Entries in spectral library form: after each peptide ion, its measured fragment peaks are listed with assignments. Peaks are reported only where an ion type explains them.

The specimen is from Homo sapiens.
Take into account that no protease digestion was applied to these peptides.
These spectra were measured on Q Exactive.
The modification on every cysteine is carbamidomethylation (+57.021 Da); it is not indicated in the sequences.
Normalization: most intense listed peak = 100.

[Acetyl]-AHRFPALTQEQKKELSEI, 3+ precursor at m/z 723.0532
[102.055, 2] (E immonium),
[110.071, 4] (H immonium),
[120.081, 2] (F immonium),
[132.101, 2] (y1),
[243.133, 3] (y2-H2O),
[407.213, 1] (b3),
[554.283, 2] (b4),
[718.393, 2] (y6),
[807.454, 3] (a7),
[835.453, 9] (b7),
[918.497, 5] (b8-H2O),
[936.497, 6] (b8),
[945.488, 1] (b16-NH3++),
[954.003, 2] (b16++),
[954.502, 3] (b16++ 13C),
[1046.550, 1] (b9-H2O),
[1064.558, 4] (b9),
[1103.592, 1] (y9),
[1193.601, 4] (b10),
[1214.614, 1] (y10-NH3),
[1321.652, 2] (b11),
[1332.697, 2] (y11),
[1577.847, 2] (b13),
[1688.884, 2] (b14-H2O),
[1706.888, 3] (b14),
[1802.967, 1] (b15-NH3),
[1819.969, 6] (b15),
[1906.995, 1] (b16),
[2008.052, 3] (a17),
[2018.035, 5] (b17-H2O),
[2036.050, 15] (b17),
[2167.144, 100] (prec)
How sure: almost certain

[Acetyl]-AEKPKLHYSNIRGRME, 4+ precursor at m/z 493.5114
[102.055, 3] (E immonium),
[110.072, 3] (H immonium),
[114.055, 2] (b1),
[130.050, 1] (y1-H2O),
[136.075, 2] (Y immonium),
[226.155, 3] (int(KP)),
[501.933, 1] (y12+++),
[962.484, 4] (y8),
[1125.544, 17] (y9),
[1262.601, 26] (y10),
[1375.684, 12] (y11),
[1503.782, 5] (y12),
[1583.805, 1] (y13-NH3),
[1600.834, 42] (y13),
[1710.905, 2] (y14-H2O),
[1728.930, 12] (y14),
[1857.970, 7] (y15),
[1971.018, 100] (prec)
How sure: almost certain

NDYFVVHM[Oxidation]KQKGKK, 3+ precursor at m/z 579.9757
[110.071, 4] (H immonium),
[120.081, 14] (F immonium),
[129.102, 14] (y1-H2O),
[136.075, 31] (Y immonium),
[147.112, 7] (y1),
[202.081, 20] (a2),
[230.076, 41] (b2),
[311.139, 5] (int(YF)),
[332.225, 7] (y3),
[393.139, 19] (b3),
[500.788, 13] (y8++),
[588.375, 7] (y5),
[664.884, 7] (y11-NH3++),
[936.566, 24] (y8-CH4SO),
[1099.636, 28] (y9),
[1198.691, 41] (y10),
[1281.768, 28] (y11-CH4SO),
[1345.763, 100] (y11),
[1444.826, 34] (y12-CH4SO),
[1508.827, 100] (y12),
[1623.852, 47] (y13)
How sure: almost certain

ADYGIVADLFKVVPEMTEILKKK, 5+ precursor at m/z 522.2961
[104.053, 5] (M immonium),
[120.081, 5] (F immonium),
[129.102, 28] (y1-H2O),
[136.076, 24] (Y immonium),
[143.117, 8] (int(GI-CO)),
[147.112, 5] (y1),
[159.076, 6] (a2),
[171.112, 4] (int(GI)),
[187.071, 8] (b2),
[199.108, 4] (int(PE-CO)),
[201.123, 9] (int(DL-CO)),
[221.092, 4] (int(YG)),
[227.102, 10] (int(PE)),
[229.118, 4] (int(DL)),
[257.196, 4] (y2-H2O),
[275.207, 6] (y2),
[276.170, 5] (int(FK)),
[286.139, 4] (int(VAD)),
[300.154, 4] (int(ADL)),
[334.175, 4] (int(YGI)),
[336.117, 4] (int(DYG)),
[403.303, 4] (y3),
[407.154, 16] (b4),
[492.244, 12] (a5),
[516.386, 6] (y4),
[520.239, 20] (b5),
[619.309, 7] (b6),
[629.469, 7] (y5),
[758.512, 7] (y6),
[859.558, 18] (y7),
[990.597, 22] (y8),
[1101.625, 6] (y9-H2O),
[1119.649, 8] (y9),
[1198.685, 14] (y10-H2O),
[1216.694, 100] (y10),
[1315.764, 12] (y11),
[1542.922, 7] (y13),
[1689.991, 17] (y14),
[1803.066, 12] (y15),
[1900.095, 8] (y16-H2O),
[1918.099, 26] (y16),
[1971.126, 10] (y17-H2O),
[1989.136, 47] (y17),
[2070.200, 5] (y18-H2O),
[2088.206, 27] (y18)
How sure: almost certain